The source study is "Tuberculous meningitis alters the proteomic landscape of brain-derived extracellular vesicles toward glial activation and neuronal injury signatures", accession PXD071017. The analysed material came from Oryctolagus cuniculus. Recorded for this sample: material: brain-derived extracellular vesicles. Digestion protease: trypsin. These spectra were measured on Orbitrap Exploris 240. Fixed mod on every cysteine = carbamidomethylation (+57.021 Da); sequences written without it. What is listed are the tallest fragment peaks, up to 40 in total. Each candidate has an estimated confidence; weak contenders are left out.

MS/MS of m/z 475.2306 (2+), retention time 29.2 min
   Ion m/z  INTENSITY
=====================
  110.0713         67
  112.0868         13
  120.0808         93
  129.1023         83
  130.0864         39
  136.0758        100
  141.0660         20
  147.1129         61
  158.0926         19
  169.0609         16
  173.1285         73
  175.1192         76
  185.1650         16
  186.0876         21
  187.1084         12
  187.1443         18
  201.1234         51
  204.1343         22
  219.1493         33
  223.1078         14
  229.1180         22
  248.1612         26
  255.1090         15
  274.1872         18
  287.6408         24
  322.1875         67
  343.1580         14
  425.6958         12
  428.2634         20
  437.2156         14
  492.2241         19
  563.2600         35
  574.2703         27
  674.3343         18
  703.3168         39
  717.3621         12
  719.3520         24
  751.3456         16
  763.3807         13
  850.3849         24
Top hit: VFEHDFR
Match confidence: near certain
Elemental formula: C44H60N12O12
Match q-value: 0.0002
Protein: Versican core protein (VCAN, G1SHX8)
Protein positions: 3309-3315
Measured neutral mass: 948.447 Da
Assigned peaks: 110.0713: H immonium; 112.0868: R-NH3 immonium; 120.0808: F immonium; 158.0926: y1-NH3; 175.1192: y1; 219.1493: a2; 287.6408: y4++; 322.1875: y2; 343.1580: y5-H2O++; 425.6958: y6++; 437.2156: y3; 574.2703: y4; 703.3168: y5; 850.3849: y6